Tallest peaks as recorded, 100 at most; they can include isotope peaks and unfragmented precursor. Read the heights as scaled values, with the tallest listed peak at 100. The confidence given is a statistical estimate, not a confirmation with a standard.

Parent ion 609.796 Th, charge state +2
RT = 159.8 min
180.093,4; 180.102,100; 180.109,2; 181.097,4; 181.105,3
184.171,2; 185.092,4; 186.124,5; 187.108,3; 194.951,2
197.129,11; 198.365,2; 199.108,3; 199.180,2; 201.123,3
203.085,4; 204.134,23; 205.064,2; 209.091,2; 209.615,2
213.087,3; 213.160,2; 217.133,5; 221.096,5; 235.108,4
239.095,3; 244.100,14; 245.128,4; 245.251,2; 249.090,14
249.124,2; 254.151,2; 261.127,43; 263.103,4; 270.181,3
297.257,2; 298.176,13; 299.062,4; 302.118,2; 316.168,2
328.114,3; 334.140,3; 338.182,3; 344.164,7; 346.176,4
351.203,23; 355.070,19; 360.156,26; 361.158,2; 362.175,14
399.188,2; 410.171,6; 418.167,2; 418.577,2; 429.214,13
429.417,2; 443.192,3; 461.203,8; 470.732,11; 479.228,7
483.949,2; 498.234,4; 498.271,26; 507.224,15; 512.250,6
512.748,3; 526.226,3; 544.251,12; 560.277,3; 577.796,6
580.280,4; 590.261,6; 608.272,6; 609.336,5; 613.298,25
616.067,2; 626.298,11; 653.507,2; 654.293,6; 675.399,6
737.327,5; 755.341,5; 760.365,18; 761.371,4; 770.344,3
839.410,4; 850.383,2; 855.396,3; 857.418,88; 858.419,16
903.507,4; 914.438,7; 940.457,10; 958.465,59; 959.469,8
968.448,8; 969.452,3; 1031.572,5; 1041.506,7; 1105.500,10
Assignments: 181.097 int. TP-H2O | 186.124 y2-H2O | 187.108 y2-NH3 | 197.129 b2-CH4SO | 199.108 int. TP | 204.134 y2 | 217.133 int. PF-CO | 221.096 int. M[+15.9949]T-CO | 235.108 int. FD-CO | 245.128 int. PF | 249.090 int. M[+15.9949]T | 261.127 b2 | 263.103 int. FD | 298.176 b3-CH4SO | 344.164 b3-H2O | 346.176 int. TPF | 351.203 y3 | 360.156 int. PFD | 361.158 int. PFD M+1 | 362.175 b3 | 410.171 int. FDF | 429.214 y7^2 | 461.203 int. TPFD | 470.732 y8-H2O^2 | 498.271 y4 | 507.224 int. PFDF | 544.251 y9-H2O^2 | 577.796 p-CH4SO^2 | 613.298 y5 | 654.293 int. PFDFF | 760.365 y6 | 761.371 y6 M+1 | 839.410 y7-H2O | 850.383 b7-H2O | 857.418 y7 | 858.419 y7 M+1 | 940.457 y8-H2O | 958.465 y8 | 959.469 y8 M+1 | 1041.506 y9-CH4SO | 1105.500 y9
Candidate peptides: {"IM[+15.9949]TPFDFFGK": 0.99}
Modifications: oxidation on M2 | Molecular formula: C59H83N11O15S | Monoisotopic mass: 1217.5791 Da | Backbone bonds with an ion: 8 of 9 | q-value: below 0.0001 | Source protein: Serine protease (CT1447, Q8KCH4) | Protein positions: 94-103 | Protein's organism: Chlorobaculum tepidum | Measured neutral mass: 1217.577 Da | Order not shown by the fragments: G9-K10

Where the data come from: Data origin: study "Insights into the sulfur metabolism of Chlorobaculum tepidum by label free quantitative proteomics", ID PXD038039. The biological source of the sample is Chlorobaculum tepidum TLS. Sample conditions: material: whole cell lysate; time: 40 hours post incubation. Proteolysis was carried out with trypsin. Fragmentation was done with HCD.